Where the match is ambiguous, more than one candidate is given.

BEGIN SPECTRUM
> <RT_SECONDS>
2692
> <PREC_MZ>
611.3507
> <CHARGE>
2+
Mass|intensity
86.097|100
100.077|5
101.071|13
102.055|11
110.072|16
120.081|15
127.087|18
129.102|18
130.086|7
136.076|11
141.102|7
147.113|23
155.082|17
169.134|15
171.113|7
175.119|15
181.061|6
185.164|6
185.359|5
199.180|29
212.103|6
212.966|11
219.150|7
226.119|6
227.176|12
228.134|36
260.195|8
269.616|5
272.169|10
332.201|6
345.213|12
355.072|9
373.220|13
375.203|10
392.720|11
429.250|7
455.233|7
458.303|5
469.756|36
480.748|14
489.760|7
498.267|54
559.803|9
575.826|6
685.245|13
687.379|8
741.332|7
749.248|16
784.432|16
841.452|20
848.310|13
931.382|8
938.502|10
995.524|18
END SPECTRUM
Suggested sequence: LLGPGPSNLTPR
Assignment confidence: 99%
Other possibilities: none in contention
Elemental formula: C54H92N16O16
Theoretical neutral mass: 1220.6877 Da
Error: -0.7 ppm
Intensity explained: 56%
Taxon: Bos taurus
Neutral mass: 1220.687 Da
Peptide ends: one end was not made by the enzyme
Interpreted peaks: Imm-L/I = 86.097, internal GP-CO = 127.087, internal GP = 155.082, internal LG = 171.113, y1 = 175.119, a2 = 199.180, internal GPG = 212.103, b2 = 227.176, internal NL = 228.134, y2 = 272.169, y3 = 373.220, y7++ = 392.720, y9++ = 469.756, y10++ = 498.267, y6 = 687.379, y7 = 784.432, y8 = 841.452, y9 = 938.502, y10 = 995.524

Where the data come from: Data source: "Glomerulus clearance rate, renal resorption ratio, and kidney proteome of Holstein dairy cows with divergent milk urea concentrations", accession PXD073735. The sample was obtained from Bos taurus. Experimental condition: strain: German Holstein; material: kidney cortex and medulla; medium: total mixed ration, 15% crude protein. Enzymatic digestion was performed using trypsin. The instrument used was Q Exactive HF.